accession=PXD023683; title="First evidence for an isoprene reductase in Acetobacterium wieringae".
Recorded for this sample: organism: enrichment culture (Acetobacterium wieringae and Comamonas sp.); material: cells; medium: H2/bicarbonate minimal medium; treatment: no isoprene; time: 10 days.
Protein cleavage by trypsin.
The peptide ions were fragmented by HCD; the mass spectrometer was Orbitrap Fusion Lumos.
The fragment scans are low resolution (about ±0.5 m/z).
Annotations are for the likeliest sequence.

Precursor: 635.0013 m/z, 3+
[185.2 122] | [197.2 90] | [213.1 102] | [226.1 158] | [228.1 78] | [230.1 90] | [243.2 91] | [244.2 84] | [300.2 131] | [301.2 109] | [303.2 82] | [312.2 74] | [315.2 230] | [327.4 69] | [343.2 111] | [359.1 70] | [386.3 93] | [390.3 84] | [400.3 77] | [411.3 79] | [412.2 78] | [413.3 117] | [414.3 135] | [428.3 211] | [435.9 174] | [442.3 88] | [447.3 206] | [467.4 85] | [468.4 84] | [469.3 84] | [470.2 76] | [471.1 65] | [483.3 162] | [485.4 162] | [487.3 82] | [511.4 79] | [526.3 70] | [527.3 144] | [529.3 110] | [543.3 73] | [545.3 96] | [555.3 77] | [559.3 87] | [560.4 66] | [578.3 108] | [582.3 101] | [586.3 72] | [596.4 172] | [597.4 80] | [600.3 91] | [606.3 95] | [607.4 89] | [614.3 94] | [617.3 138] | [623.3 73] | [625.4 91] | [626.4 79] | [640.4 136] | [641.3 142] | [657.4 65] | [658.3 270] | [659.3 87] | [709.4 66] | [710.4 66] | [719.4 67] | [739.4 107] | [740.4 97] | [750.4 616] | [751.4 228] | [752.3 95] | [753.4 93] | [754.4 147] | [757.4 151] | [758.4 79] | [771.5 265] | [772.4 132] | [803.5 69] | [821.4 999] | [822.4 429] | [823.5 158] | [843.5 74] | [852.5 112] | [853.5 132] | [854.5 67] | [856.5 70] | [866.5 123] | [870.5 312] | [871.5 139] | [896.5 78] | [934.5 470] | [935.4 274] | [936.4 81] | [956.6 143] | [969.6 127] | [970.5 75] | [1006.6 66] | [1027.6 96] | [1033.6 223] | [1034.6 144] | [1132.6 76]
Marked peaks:
y3 303.2
b3 343.2
y4 390.3
y9++ 411.3
y5 447.3
b9++ 485.4
b5 559.3
y6 578.3
y7-H2O 617.3
b6-NH3 641.3
b6 658.3
b6 iso1 659.3
y8 750.4
y8 iso1 751.4
b7-NH3 754.4
b15++ 757.4
b7 771.5
b7 iso1 772.4
y9 821.4
y9 iso1 822.4
b8-H2O 852.5
b8-NH3 853.5
b8-NH3 iso1 854.5
b8 870.5
b8 iso1 871.5
y10 934.5
y10 iso1 935.4
b9 969.6
b9 iso1 970.5
y11 1033.6
y11 iso1 1034.6
y12 1132.6
Call: INDESVIVVLADGMGSGVK (confidence 0.99)
Molecular formula: C81H139N21O29S | Calculated mass: 1901.9768 Da | Matched intensity: 50% | Bond coverage: 12 of 18 | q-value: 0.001